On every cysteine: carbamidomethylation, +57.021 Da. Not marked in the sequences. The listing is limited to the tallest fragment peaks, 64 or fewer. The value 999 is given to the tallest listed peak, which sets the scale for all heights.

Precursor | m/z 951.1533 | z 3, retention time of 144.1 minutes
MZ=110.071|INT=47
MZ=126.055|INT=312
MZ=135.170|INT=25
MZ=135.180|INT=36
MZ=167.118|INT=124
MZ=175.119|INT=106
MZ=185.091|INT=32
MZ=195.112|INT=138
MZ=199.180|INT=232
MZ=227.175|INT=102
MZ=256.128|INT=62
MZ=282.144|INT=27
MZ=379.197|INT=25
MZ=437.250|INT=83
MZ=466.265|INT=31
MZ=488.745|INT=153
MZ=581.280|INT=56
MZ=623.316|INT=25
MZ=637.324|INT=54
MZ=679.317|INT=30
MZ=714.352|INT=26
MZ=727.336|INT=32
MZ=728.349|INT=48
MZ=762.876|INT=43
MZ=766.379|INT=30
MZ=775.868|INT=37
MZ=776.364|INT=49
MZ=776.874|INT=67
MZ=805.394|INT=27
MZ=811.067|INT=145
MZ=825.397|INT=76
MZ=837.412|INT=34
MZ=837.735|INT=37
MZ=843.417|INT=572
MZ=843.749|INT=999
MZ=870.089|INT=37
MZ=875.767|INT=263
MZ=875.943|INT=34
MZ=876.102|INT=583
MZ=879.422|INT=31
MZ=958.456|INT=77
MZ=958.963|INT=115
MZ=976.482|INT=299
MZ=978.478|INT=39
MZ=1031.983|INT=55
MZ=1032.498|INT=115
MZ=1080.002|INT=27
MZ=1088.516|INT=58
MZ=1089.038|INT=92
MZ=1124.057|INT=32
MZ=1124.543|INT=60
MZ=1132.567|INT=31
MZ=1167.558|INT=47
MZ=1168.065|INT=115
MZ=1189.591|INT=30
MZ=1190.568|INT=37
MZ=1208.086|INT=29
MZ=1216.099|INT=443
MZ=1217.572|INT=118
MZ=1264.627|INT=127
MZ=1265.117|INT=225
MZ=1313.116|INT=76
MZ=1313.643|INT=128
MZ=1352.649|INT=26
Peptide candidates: unidentified

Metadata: The proteins were cleaved with trypsin. Acquisition details: instrument Q Exactive, fragmentation HCD.